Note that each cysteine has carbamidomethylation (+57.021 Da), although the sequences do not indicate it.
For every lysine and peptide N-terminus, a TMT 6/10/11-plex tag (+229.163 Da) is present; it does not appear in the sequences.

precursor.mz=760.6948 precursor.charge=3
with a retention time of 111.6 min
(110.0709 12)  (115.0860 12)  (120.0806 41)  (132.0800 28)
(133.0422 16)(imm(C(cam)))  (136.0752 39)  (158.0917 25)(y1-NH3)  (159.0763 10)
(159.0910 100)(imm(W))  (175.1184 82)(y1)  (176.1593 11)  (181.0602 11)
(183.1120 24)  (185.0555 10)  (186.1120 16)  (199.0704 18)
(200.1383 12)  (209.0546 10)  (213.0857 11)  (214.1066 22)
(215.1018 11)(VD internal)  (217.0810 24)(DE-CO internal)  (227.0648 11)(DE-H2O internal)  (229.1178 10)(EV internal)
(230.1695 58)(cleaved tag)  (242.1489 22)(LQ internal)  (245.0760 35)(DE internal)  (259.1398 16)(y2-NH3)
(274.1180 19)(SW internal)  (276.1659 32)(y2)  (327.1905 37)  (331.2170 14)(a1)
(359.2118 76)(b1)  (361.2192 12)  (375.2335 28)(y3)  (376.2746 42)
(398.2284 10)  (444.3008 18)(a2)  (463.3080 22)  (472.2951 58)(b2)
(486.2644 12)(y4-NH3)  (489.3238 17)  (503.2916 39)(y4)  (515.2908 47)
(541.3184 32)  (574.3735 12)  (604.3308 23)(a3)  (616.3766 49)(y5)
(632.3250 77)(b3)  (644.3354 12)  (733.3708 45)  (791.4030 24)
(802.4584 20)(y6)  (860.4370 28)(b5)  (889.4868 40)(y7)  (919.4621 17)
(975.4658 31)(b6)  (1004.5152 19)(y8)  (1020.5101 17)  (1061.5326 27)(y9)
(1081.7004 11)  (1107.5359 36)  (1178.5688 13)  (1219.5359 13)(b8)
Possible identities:
1. ELCEVDEDGDSWLQVTR (prob. 99%)
Formula: C93[13C]4H151N24[15N]O36S; Calculated mass: 2279.0579 Da; Precursor error: +2.1 ppm; Bonds covered: 14 of 16; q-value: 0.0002; Protein: Nucleoporin NUP188 (NUP188, Q5SRE5); Species: Homo sapiens

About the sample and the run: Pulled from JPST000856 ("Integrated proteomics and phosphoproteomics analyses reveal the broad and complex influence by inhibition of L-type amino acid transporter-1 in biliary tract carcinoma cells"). In terms of species, the sample is from Homo sapiens. Proteins were proteolysed with trypsin. Instrument used: Q Exactive.